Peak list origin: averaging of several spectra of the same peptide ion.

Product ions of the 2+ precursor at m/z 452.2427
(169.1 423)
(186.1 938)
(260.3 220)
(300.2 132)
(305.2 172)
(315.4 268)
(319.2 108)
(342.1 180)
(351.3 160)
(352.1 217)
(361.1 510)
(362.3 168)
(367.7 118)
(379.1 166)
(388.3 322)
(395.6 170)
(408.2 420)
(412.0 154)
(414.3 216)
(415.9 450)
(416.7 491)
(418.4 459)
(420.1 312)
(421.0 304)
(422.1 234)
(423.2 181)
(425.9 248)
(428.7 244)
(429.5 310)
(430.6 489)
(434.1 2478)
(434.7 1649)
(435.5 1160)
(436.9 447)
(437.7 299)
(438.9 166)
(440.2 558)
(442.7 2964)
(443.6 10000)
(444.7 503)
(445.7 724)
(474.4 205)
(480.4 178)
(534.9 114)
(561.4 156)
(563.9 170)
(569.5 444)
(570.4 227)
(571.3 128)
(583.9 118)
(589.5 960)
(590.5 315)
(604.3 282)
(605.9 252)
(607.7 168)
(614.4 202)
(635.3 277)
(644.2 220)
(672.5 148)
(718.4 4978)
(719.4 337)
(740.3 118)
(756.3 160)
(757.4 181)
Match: GQEDITIK
Confidence in the match: 0.99
Other possibilities: none found
Calculated monoisotopic mass: 902.4709 Da; Matched intensity: 46%; Bond coverage: 4 of 7
Fragment ions:
443.6: parent-H2O^2
718.4: y6
589.5: y5
186.1: b2
169.1: b2-NH3
719.4: y6 isotope
590.5: y5 isotope
260.3: y2
644.2: b6
474.4: y4

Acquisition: Sample origin: Schizosaccharomyces pombe. Frag. method: CID. Expect fragment mass errors of up to 0.5 m/z.